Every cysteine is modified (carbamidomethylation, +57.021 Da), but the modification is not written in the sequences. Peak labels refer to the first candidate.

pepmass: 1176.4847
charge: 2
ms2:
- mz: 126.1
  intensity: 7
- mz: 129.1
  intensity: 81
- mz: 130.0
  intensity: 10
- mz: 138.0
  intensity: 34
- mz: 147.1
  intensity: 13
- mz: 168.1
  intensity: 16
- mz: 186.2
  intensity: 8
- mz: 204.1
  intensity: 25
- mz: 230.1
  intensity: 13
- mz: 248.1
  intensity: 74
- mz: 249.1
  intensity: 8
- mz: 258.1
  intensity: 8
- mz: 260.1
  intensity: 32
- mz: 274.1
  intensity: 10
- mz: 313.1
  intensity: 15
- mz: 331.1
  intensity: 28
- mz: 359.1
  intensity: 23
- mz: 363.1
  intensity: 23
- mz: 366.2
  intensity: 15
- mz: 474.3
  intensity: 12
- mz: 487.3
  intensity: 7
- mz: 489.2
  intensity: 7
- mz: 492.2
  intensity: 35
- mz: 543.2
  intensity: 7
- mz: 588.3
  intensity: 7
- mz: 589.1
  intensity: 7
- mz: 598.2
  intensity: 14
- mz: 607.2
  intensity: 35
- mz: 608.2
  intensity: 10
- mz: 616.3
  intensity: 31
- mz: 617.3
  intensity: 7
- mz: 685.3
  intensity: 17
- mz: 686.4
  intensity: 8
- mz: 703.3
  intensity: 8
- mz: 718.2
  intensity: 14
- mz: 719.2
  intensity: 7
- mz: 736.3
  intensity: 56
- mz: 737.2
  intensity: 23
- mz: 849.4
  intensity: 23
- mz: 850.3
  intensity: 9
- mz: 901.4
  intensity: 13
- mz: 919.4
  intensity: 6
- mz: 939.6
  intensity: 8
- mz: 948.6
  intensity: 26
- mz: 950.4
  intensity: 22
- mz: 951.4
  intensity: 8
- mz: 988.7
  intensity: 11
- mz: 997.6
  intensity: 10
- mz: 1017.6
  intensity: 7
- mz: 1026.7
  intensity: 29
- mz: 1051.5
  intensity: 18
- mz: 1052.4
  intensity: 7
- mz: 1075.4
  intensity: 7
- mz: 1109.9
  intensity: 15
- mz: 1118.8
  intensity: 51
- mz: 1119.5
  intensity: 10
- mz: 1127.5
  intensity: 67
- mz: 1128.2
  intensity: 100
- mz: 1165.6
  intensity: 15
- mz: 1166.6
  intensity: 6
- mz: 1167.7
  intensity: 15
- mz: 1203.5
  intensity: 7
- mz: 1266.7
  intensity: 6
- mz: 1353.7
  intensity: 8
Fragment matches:
m/z 147.1: y1 +K
m/z 248.1: y2 +T
m/z 363.1: y3 +D
m/z 492.2: y4 +E
m/z 607.2: y5 +D
m/z 736.3: y6 +E
m/z 849.4: y7 +I
m/z 950.4: y8 +T
m/z 1051.5: y9 +T
m/z 1165.6: y10 +N
m/z 1266.7: y11 +T
m/z 1353.7: y12 +S
m/z 997.6: y17++
m/z 1075.4: y19++ +GV
m/z 260.1: b3 +SDG
m/z 359.1: b4 +V
m/z 487.3: b5 +K
m/z 616.3: b6 +E
m/z 703.3: b7 +S
m/z 129.1: y1-H2O
m/z 230.1: y2-H2O
m/z 474.3: y4-H2O
m/z 589.1: y5-H2O
m/z 718.2: y6-H2O
m/z 948.6: y17-H3PO4++
m/z 1026.7: y19-H3PO4++
m/z 598.2: b6-H2O
m/z 685.3: b7-H2O
m/z 901.4: b9-H3PO4
m/z 1203.5: b12-H3PO4
m/z 331.1: a4
m/z 588.3: a6
m/z 1127.5: p-H3PO4++
m/z 1167.7: p-H2O++
m/z 608.2: y5 iso1
m/z 617.3: b6 iso1
m/z 686.4: b7-H2O iso1
m/z 737.2: y6 iso1
m/z 850.3: y7 iso1
m/z 951.4: y8 iso1
m/z 1052.4: y9 iso1
m/z 1166.6: y10 iso1
Likeliest peptide: SDGVKESS[+79.9663]ESTNTTIEDEDTK [tentative]; else SDGVKESSES[+79.9663]TNTTIEDEDTK [doubtful]; else SDGVKES[+79.9663]SESTNTTIEDEDTK [doubtful]
Measured neutral mass: 2350.955 Da

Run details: Species of origin: Homo sapiens. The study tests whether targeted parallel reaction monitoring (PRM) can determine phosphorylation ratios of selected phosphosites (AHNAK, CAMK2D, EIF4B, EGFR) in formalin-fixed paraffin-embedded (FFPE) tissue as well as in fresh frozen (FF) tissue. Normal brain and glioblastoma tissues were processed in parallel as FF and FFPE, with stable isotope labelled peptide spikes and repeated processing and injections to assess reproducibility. Experimental condition: material: fresh frozen brain tissue; clinical group: normal brain. These spectra were measured on Orbitrap Fusion Lumos. Expect fragment mass errors of up to 0.5 m/z.